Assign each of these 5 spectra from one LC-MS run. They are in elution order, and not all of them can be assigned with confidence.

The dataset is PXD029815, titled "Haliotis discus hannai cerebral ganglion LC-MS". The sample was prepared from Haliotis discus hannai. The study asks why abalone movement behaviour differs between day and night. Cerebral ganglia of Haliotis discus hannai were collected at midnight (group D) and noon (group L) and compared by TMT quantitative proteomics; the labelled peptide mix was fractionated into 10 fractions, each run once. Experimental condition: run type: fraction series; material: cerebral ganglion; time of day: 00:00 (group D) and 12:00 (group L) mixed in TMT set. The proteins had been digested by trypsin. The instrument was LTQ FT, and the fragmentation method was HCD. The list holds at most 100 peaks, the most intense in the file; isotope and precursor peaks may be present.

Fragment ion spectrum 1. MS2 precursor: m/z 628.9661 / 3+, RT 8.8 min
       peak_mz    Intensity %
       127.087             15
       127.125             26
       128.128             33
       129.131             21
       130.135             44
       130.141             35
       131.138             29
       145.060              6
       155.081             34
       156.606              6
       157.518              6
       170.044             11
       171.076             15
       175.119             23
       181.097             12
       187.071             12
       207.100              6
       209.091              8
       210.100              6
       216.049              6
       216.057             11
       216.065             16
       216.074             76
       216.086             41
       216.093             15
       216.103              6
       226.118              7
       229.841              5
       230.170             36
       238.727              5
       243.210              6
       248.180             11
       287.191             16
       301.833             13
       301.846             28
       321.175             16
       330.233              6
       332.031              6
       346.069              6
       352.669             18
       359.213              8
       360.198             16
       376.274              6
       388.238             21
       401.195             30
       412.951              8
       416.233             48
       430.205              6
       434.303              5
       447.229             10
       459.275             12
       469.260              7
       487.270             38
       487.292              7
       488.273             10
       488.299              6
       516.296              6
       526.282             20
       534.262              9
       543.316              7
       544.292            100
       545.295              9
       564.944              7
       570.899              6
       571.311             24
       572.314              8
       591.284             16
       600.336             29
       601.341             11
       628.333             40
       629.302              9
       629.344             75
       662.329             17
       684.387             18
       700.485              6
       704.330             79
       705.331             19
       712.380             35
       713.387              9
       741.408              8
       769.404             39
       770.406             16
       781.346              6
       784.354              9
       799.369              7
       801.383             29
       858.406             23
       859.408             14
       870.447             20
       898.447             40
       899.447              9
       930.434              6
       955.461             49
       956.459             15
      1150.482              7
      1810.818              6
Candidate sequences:
#1 (+229.16)-GEAGPAGEP(+15.99)GP(+15.99)P(+15.99)GSSGQR: 0.70
Fragment ions: 127.087: int GP-CO, 127.125: reporter ion, 128.128: reporter ion, 129.131: reporter ion, 130.135: reporter ion, 130.141: reporter ion, 131.138: reporter ion, 145.060: int GS, 155.081: int GP, 171.076: int P(+15.99)G, 175.119: y1, 187.071: int GE, 226.118: int AGP, 230.170: whole tag, 287.191: b1, 352.669: y7 2+, 360.198: y3, 388.238: a2, 416.233: b2, 430.205: y4-NH3, 447.229: y4, 459.275: a3, 469.260: b3-H2O, 487.270: b3, 488.273: b3 M+1, 516.296: a4, 526.282: b4-H2O, 534.262: y5, 544.292: b4, 545.295: b4 M+1, 591.284: y6, 684.387: a6, 704.330: y7, 705.331: y7 M+1, 712.380: b6, 713.387: b6 M+1, 741.408: a7, 769.404: b7, 770.406: b7 M+1, 799.369: y8-H2O, 870.447: a8, 898.447: b8, 899.447: b8 M+1

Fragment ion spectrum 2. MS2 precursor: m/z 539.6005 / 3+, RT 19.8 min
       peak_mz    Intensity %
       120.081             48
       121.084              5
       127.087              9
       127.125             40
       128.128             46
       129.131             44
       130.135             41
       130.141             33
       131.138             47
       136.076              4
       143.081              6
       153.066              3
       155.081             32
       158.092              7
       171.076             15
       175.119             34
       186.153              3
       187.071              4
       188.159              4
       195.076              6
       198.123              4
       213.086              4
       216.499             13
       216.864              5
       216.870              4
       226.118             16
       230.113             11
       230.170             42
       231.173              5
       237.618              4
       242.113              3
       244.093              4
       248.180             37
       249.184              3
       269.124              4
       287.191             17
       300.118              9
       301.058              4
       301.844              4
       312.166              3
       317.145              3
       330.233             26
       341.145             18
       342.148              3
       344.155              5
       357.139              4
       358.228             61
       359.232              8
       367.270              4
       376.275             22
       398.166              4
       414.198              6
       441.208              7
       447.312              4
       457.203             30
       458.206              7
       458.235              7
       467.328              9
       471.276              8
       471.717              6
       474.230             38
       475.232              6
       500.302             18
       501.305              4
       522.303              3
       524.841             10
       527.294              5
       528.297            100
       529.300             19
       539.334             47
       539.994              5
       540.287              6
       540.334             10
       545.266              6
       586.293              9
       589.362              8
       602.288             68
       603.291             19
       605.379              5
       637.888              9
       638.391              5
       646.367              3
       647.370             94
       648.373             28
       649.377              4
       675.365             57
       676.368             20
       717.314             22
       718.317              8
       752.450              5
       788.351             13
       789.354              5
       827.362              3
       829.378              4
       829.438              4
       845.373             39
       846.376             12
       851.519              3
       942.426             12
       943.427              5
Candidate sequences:
#1 (+229.16)-GAP(+15.99)GFPGADGAP(+15.99)GER: 0.90
Fragment ions: 120.081: imm F, 121.084: imm F M+1, 127.087: int PG-CO, 127.125: reporter ion, 128.128: reporter ion, 129.131: reporter ion, 130.135: reporter ion, 130.141: reporter ion, 131.138: reporter ion, 143.081: int P(+15.99)G-CO, 155.081: int PG, 158.092: y1-NH3, 171.076: int P(+15.99)G, 175.119: y1, 187.071: int AD, 226.118: int PGA, 230.170: whole tag, 231.173: whole tag M+1, 237.618: y4 2+, 242.113: int AP(+15.99)G, 244.093: int GAD, 287.191: b1, 300.118: int P(+15.99)GE, 330.233: a2, 341.145: int PGAD, 342.148: int PGAD M+1, 344.155: y3-NH3, 357.139: int DGAP(+15.99), 358.228: b2, 359.232: b2 M+1, 398.166: int PGADG, 457.203: y4-NH3, 458.206: y4-NH3 M+1, 471.276: b3, 471.717: y10 2+, 474.230: y4, 475.232: y4 M+1, 500.302: a4, 501.305: a4 M+1, 528.297: b4, 529.300: b4 M+1, 545.266: y5, 602.288: y6, 603.291: y6 M+1, 647.370: a5, 648.373: a5 M+1, 649.377: a5 M+2, 675.365: b5, 676.368: b5 M+1, 717.314: y7, 718.317: y7 M+1, 788.351: y8, 789.354: y8 M+1, 827.362: y9-H2O, 829.438: b7, 845.373: y9, 846.376: y9 M+1, 942.426: y10, 943.427: y10 M+1

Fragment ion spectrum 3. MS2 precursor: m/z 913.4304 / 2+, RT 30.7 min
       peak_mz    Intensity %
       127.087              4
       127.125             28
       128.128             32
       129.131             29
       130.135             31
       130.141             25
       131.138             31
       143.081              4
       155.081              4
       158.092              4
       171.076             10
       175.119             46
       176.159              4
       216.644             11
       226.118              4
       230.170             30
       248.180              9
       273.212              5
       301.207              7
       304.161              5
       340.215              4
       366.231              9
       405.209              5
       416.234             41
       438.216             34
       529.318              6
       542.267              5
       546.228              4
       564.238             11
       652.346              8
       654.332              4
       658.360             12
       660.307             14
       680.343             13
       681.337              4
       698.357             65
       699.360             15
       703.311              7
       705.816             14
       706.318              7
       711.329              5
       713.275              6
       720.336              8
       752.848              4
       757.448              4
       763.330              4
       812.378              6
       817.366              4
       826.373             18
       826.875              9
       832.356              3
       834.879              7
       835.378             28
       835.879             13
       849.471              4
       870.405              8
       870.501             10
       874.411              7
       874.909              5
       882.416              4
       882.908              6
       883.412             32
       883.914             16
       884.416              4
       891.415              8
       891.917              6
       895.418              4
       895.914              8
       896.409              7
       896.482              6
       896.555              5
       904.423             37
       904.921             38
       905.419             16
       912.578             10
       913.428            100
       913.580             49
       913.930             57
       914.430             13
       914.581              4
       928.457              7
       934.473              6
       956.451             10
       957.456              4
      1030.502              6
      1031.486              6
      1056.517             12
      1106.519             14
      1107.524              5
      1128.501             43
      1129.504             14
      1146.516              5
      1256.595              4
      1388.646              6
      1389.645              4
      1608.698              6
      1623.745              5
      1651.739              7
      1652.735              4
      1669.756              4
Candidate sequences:
#1 (+229.16)-ADIEFEGDGVHTER with a sodium ion in place of a proton (+21.982 Da) (unlocalised): 0.90
Fragment ions: 127.125: reporter ion, 128.128: reporter ion, 129.131: reporter ion, 130.135: reporter ion, 130.141: reporter ion, 131.138: reporter ion, 158.092: y1-NH3, 175.119: y1, 230.170: whole tag, 273.212: a1, 301.207: b1, 304.161: y2, 405.209: y3, 416.234: b2, 529.318: b3, 542.267: y4, 658.360: b4, 680.343: y6-H2O, 681.337: y6-NH3, 698.357: y6, 699.360: y6 M+1, 705.816: y12 2+, 706.318: y12 2+ M+1, 711.329: b11 2+, 752.848: b12-H2O 2+, 763.330: y13 2+, 817.366: b13-H2O 2+, 826.373: b13 2+, 826.875: b13 2+ M+1, 870.405: y8, 904.423: precursor-H2O 2+, 904.921: precursor-H2O 2+ M+1, 905.419: precursor-H2O 2+ M+2, 913.428: precursor 2+, 913.930: precursor 2+ M+1, 914.430: precursor 2+ M+2, 928.457: a6, 956.451: b6, 957.456: b6 M+1, 1128.501: b8, 1129.504: b8 M+1, 1623.745: a13, 1651.739: b13, 1652.735: b13 M+1

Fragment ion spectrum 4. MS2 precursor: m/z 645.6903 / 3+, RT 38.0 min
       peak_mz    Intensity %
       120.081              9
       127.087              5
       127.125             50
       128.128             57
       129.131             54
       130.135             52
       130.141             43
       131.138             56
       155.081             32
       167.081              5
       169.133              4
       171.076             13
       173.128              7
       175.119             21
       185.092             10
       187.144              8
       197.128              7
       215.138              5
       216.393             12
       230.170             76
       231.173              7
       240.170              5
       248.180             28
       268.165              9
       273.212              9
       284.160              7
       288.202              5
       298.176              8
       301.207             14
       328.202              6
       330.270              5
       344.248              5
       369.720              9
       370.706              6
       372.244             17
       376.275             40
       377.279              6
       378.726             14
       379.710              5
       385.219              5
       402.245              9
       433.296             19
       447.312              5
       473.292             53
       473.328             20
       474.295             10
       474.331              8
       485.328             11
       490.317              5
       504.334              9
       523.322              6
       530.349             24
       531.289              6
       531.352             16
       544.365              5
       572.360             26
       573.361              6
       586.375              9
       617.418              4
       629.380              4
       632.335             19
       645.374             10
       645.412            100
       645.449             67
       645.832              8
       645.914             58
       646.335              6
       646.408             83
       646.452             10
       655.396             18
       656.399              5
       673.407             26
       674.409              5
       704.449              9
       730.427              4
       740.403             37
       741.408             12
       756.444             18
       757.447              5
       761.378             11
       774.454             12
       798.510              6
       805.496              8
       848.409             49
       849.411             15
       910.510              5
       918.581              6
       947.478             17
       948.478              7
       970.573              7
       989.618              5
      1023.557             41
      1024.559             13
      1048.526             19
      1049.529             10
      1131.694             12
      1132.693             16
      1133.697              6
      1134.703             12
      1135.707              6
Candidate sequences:
#1 K(+229.16)DVTTLTVSETENLR: 0.98
Fragment ions: 127.125: reporter ion, 128.128: reporter ion, 129.131: reporter ion, 130.135: reporter ion, 130.141: reporter ion, 131.138: reporter ion, 175.119: y1, 230.170: whole tag, 231.173: whole tag M+1, 288.202: y2, 328.202: b4-H2O 2+, 330.270: a1, 378.726: b5-H2O 2+, 385.219: y3-NH3, 402.245: y3, 473.292: b2, 474.295: b2 M+1, 531.289: y4, 544.365: a3, 572.360: b3, 573.361: b3 M+1, 632.335: y5, 645.412: a4, 655.396: b4-H2O, 656.399: b4-H2O M+1, 673.407: b4, 674.409: b4 M+1, 756.444: b5-H2O, 757.447: b5-H2O M+1, 761.378: y6, 774.454: b5, 848.409: y7, 849.411: y7 M+1, 947.478: y8, 948.478: y8 M+1, 970.573: b7-H2O, 1048.526: y9, 1049.529: y9 M+1

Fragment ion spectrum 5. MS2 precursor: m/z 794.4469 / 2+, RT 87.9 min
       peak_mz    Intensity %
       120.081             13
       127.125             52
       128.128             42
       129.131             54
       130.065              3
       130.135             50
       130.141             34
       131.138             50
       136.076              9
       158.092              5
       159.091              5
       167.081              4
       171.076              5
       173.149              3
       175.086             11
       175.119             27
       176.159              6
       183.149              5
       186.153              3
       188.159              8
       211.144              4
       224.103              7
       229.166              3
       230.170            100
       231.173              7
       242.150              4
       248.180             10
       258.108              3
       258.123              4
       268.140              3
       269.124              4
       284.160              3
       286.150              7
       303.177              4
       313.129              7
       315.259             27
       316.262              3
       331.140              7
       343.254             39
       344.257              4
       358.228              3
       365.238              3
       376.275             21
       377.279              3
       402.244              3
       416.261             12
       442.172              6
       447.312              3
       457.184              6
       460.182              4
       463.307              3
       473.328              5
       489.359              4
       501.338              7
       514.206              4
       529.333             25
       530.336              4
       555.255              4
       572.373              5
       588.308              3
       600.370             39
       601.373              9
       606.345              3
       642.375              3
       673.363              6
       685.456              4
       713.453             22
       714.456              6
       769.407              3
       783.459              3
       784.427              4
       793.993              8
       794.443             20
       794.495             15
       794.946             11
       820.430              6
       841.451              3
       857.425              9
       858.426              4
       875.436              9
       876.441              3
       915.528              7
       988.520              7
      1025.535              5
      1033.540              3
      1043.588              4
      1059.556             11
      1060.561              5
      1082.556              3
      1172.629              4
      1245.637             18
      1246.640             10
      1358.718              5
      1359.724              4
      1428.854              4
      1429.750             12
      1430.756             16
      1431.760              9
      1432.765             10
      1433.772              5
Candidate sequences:
#1 (+229.16)-LWAIW(+15.99)QELQR: 0.90
Fragment ions: 127.125: reporter ion, 128.128: reporter ion, 129.131: reporter ion, 130.135: reporter ion, 130.141: reporter ion, 131.138: reporter ion, 158.092: y1-NH3, 159.091: imm W, 175.119: y1, 230.170: whole tag, 231.173: whole tag M+1, 242.150: int LQ, 258.108: int QE, 258.123: int WA, 286.150: y2-NH3, 303.177: y2, 315.259: a1, 316.262: a1 M+1, 331.140: int W(+15.99)Q, 343.254: b1, 344.257: b1 M+1, 416.261: y3, 442.172: int W(+15.99)QE-H2O, 460.182: int W(+15.99)QE, 501.338: a2, 529.333: b2, 530.336: b2 M+1, 572.373: a3, 600.370: b3, 601.373: b3 M+1, 673.363: y5, 685.456: a4, 713.453: b4, 714.456: b4 M+1, 794.443: precursor 2+, 794.946: precursor 2+ M+1, 857.425: y6-H2O, 858.426: y6-H2O M+1, 875.436: y6, 876.441: y6 M+1, 915.528: b5, 988.520: y7, 1043.588: b6, 1059.556: y8, 1060.561: y8 M+1, 1172.629: b7, 1245.637: y9, 1246.640: y9 M+1